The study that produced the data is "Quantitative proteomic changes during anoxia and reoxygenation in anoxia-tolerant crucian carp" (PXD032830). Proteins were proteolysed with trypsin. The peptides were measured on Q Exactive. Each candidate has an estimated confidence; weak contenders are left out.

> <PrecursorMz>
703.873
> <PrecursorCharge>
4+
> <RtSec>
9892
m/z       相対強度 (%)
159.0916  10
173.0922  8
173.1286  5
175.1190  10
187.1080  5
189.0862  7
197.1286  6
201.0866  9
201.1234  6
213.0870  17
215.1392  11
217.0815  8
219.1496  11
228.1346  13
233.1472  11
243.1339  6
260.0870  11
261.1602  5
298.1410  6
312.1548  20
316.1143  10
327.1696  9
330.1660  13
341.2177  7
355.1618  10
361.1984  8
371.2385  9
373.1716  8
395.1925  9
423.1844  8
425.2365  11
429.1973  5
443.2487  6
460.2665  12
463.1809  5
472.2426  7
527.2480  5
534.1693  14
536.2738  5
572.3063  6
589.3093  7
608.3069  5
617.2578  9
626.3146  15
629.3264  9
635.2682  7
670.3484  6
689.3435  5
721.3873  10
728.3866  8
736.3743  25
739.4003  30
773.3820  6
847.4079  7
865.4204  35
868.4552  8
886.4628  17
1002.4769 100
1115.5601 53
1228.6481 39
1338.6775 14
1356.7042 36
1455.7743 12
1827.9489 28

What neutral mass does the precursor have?
It is 2811.463 Da, since (m/z − 1.00728) × 4 gives that value.

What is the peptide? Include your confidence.
GKEPDVLFVGDSLVQLLHEFEVWR, almost certain, 99%

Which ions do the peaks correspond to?
Imm-W at 159.0916, internal SL-CO at 173.1286, y1 at 175.1190, internal SL at 201.1234, internal PD at 213.0870, internal VQ at 228.1346, internal GDS at 260.0870, internal LF at 261.1602, b3-NH3 at 298.1410, internal PDV at 312.1548, internal LVQ at 341.2177, y2 at 361.1984, internal GDSL at 373.1716, b4-NH3 at 395.1925, internal PDVL at 425.2365, y3 at 460.2665, b5 at 527.2480, internal PDVLF at 572.3063, y4 at 589.3093, b6-H2O at 608.3069, b6 at 626.3146, b13-H2O 2+ at 670.3484, b7-H2O at 721.3873, y11 2+ at 728.3866, y5 at 736.3743, b7 at 739.4003, y6-H2O at 847.4079, y6 at 865.4204, b8-H2O at 868.4552, b8 at 886.4628, y7 at 1002.4769, y8 at 1115.5601, y9 at 1228.6481, y10 at 1356.7042, y11 at 1455.7743, y15 at 1827.9489

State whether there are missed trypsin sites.
1 missed, following K2.

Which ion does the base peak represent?
The ion observed at m/z 1002.4769 is y7. It represents the last 7 residues (HEFEVWR), charge 1+.

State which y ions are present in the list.
y1, y2, y3, y4, y5, y6, y7, y8, y9, y10, y11 and y15.

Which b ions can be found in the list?
b5, b6, b7 and b8.